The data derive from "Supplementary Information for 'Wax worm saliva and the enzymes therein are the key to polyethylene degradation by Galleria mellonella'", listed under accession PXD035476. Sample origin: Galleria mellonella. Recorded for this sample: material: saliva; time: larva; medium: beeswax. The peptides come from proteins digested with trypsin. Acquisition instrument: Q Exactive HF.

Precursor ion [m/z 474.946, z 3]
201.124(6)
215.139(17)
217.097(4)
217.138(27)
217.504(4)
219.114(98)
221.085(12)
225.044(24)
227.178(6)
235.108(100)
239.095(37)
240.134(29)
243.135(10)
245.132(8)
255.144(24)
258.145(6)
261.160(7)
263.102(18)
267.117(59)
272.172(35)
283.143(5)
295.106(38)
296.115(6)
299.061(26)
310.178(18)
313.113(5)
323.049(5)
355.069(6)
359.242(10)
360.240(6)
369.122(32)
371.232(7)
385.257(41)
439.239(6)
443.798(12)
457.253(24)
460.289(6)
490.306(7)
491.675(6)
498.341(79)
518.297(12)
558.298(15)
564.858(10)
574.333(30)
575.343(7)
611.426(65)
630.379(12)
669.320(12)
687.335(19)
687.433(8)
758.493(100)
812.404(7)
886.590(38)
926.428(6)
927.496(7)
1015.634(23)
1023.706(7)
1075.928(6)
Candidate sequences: {"YMIEKFLLLPR": "confident"}
Modifications: none | Chemical formula: C69H111N15O15S | Calculated monoisotopic mass: 1421.8105 Da | Matched intensity: 50% | Cleavages seen: 9 of 10 | From protein: Arylphorin-like (LOC113516215, A0ABM3N0F0) | Protein positions: 599-609 | Taxon: Galleria mellonella | Neutral mass: 1421.816 Da
Marked peaks:
758.493 y6
498.341 y4
611.426 y5
267.117 a2
385.257 y3
886.590 y7
272.172 y2
240.134 internal EK-H2O
217.138 internal MI-CO
255.144 y2-NH3
1015.634 y8
215.139 internal IE-CO
443.798 y7++
630.379 y10++
518.297 internal IEKF
564.858 y9++
243.135 internal IE
245.132 internal MI
812.404 b6
371.232 internal IEK
261.160 internal FL
227.178 internal LL
258.145 internal EK